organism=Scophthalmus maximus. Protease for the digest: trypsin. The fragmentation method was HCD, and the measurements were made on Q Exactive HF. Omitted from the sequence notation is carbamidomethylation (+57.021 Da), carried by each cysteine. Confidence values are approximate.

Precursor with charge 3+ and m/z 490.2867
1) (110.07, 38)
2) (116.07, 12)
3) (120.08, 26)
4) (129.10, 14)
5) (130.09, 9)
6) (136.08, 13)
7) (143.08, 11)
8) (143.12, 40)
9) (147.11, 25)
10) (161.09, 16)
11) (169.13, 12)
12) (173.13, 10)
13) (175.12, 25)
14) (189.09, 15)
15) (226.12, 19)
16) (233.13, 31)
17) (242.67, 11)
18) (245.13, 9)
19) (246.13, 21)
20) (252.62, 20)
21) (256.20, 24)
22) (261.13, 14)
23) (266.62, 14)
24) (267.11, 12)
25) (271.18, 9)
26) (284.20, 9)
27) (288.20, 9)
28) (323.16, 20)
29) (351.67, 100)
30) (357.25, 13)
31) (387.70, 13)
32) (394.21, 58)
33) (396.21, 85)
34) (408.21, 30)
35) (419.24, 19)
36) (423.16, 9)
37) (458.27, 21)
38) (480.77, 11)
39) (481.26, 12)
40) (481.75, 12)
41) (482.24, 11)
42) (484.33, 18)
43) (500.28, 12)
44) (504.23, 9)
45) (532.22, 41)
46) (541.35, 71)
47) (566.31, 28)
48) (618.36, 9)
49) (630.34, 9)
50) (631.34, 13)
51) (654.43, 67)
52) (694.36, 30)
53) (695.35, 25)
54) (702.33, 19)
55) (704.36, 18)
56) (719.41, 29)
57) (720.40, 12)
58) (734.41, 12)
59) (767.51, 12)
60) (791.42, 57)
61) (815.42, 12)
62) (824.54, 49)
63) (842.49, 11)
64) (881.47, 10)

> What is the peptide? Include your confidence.
HEQHLGILGPVLR [almost certain, 99%]

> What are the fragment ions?
110.07 is imm(H), 175.12 is y1, 242.67 is y4 2+, 266.62 is b4 2+, 271.18 is y5 2+, 284.20 is int LGI, 288.20 is y2, 323.16 is b5 2+, 351.67 is b6 2+, 408.21 is b7 2+, 484.33 is y4, 504.23 is a4, 532.22 is b4, 541.35 is y5, 654.43 is y6, 702.33 is b6, 767.51 is y7, 815.42 is b7, 824.54 is y8

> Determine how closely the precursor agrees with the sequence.
Theoretical m/z 490.2843; mass error +4.9 ppm.

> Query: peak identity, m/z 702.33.
Identity of m/z 702.33: b6 - the first 6 residues (HEQHLG), charge 1+.

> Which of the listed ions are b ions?
b4, b5, b6 and b7.